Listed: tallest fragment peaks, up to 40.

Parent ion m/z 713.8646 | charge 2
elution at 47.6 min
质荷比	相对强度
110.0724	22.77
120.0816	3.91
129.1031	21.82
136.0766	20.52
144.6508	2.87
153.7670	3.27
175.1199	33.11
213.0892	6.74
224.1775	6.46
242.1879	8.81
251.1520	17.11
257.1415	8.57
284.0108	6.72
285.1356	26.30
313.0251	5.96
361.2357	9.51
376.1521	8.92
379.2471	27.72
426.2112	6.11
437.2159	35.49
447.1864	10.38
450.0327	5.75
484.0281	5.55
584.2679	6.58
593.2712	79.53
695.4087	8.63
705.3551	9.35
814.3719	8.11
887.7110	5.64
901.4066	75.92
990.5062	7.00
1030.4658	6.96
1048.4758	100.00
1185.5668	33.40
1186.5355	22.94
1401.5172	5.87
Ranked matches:
- KLHFSVYDFDR: confident
Calculated monoisotopic mass: 1425.7041 Da; Explained intensity: 75%; Observed mass: 1425.715 Da; Stretches of unproven order: K1-L2, V6-D8, F9-D10
Fragment assignments: y1 at 175.1199, y3 at 437.2159, y6 at 814.3719, y7 at 901.4066, y8 at 1048.4758, y9 2+ at 593.2712, b2 at 242.1879, b3 at 379.2471, b8 at 990.5062, y8-H2O at 1030.4658, y9-H2O 2+ at 584.2679, b2-H2O at 224.1775, b3-H2O at 361.2357, internal LH at 251.1520, internal HF-CO at 257.1415, internal HF at 285.1356, immonium H at 110.0724, immonium F at 120.0816, immonium Y at 136.0766

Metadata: Sample species: Homo sapiens. The peptides come from proteins digested with trypsin. Tandem mass spectra were obtained by HCD.